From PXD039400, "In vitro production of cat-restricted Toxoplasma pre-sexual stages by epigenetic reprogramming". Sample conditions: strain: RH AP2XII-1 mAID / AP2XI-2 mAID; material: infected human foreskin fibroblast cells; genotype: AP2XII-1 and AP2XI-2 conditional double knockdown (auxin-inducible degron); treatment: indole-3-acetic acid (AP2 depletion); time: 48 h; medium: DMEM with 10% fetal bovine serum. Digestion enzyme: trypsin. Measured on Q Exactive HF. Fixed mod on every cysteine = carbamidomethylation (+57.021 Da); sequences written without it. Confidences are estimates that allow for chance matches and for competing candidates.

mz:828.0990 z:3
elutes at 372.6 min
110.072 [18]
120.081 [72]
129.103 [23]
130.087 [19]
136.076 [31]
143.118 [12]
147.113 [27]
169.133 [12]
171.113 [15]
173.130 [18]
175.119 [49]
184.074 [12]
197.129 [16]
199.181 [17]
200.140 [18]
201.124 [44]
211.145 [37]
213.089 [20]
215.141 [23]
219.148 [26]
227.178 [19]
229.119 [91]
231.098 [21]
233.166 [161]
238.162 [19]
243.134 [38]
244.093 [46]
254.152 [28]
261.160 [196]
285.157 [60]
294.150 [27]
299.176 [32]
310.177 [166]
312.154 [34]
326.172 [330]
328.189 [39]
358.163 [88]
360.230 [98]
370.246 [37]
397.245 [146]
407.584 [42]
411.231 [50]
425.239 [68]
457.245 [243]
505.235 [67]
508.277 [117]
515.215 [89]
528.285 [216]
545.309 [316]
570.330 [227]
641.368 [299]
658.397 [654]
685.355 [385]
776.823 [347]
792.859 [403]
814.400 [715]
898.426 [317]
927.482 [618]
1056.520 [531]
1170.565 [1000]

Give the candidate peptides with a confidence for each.
IFVANLPLDVTENELEDLFYK [0.99]

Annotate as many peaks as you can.
120.08 (imm(F)), 129.10 (y1-H2O), 130.09 (y1-NH3), 136.08 (imm(Y)), 143.12 (internal-VA-CO), 147.11 (y1), 171.11 (internal-VA), 173.13 (internal-VT-CO), 201.12 (internal-VT), 211.15 (internal-LP), 213.09 (internal-TE-H2O), 215.14 (internal-EL-CO), 229.12 (internal-LD), 231.10 (internal-TE), 233.17 (a2), 243.13 (internal-EL), 244.09 (internal-EN), 261.16 (b2), 285.16 (internal-VAN), 310.18 (y2), 326.17 (internal-PLD), 328.19 (internal-LDV), 358.16 (internal-LED), 360.23 (b3), 425.24 (internal-PLDV), 457.25 (y3), 528.29 (b5-NH3), 545.31 (b5), 570.33 (y4), 641.37 (b6-NH3), 658.40 (b6), 685.36 (y5), 814.40 (y6), 927.48 (y7), 1056.52 (y8), 1170.57 (y9)